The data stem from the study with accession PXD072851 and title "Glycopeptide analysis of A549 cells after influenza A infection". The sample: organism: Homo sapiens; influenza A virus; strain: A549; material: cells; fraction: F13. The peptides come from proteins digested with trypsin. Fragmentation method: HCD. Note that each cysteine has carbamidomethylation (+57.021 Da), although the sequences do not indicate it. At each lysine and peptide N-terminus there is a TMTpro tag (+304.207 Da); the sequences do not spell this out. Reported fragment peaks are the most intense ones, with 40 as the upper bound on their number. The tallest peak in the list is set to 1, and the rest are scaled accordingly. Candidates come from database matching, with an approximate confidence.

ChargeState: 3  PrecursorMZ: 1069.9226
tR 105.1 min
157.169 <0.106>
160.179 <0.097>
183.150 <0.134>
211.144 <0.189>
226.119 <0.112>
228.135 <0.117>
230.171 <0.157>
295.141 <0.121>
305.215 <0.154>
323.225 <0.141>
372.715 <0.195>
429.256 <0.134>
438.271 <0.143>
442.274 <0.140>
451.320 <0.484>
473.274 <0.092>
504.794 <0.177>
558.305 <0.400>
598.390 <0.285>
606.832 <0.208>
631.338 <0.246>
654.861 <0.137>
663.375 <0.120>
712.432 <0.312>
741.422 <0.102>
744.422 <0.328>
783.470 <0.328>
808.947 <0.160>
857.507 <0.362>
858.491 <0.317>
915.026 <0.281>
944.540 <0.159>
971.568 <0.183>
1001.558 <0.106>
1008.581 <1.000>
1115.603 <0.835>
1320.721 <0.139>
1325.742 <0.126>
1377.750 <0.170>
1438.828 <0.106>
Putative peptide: M[Oxidation]ENILSGNPLLNLTGPSQPQANFK
Est. probability: 90%
PTMs: oxidation on M1; Theoretical neutral mass: 3206.7255 Da; Mass error: +6.4 ppm; Intensity explained: 60%; Protein match: Spliceosome-associated protein CWC15 homolog (CWC15, Q9P013); Protein positions: 160-183; Organism: Homo sapiens; Precursor neutral mass: 3206.746 Da
Annotated peaks: 451.320: y1, 598.390: y2, 712.432: y3, 783.470: y4, 1008.581: y6, 504.794: y6^2+, 1320.721: y9, 1377.750: y10, 631.338: b3-CH4SO, 744.422: b4-CH4SO, 857.507: b5-CH4SO, 944.540: b6-CH4SO, 1001.558: b7-CH4SO, 1115.603: b8-CH4SO, 1325.742: b10-CH4SO, 1438.828: b11-CH4SO, 438.271: NPLL internal, 305.215: cleaved tag